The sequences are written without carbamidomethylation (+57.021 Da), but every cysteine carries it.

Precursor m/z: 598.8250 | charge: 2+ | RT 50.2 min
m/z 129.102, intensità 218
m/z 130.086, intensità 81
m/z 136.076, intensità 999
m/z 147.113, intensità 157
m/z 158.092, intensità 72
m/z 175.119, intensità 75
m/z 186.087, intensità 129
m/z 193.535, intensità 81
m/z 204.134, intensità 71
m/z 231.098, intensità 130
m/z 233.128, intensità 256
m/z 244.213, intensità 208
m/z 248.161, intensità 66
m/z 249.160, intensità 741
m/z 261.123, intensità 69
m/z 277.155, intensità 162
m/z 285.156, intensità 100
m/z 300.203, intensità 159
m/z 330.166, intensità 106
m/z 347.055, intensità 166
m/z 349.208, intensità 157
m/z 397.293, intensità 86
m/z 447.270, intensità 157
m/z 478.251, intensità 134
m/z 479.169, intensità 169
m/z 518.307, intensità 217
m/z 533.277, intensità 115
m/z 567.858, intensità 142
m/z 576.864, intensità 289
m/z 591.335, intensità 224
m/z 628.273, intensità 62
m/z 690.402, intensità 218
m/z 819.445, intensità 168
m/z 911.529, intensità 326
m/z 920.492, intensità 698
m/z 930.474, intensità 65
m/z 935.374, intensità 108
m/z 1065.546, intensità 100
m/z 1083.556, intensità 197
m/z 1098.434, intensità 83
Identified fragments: y(1) at 147.113, y(2) at 248.161, y(3) at 349.208, y(4) at 478.251, y(5) at 591.335, y(6) at 690.402, y(7) at 819.445, y(8) at 920.492, y(9) at 1083.556, b(2) at 277.155, y(1)-H2O at 129.102, y(1)-NH3 at 130.086, y(9)-H2O at 1065.546, y(9)-H2O++ at 533.277, a(2) at 249.160, internal TE at 231.098, internal TEV at 330.166, immonium Y at 136.076
Best hit: IYTEVLETTK
Confidence in the match: 99%
Mods: none | Precursor mass error: +1.5 ppm | Taxon: Entamoeba histolytica

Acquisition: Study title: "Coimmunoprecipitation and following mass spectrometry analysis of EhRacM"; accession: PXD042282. Organism of origin: Entamoeba histolytica HM-1:IMSS. Recorded for this sample: strain: HM-1:IMSS; material: trophozoites; genotype: HA-EhRacM overexpression; treatment: DSP crosslinking; medium: BIS medium; extract: anti-HA co-immunoprecipitation eluate. Protein cleavage by trypsin. Spectra were acquired on Orbitrap Fusion Lumos.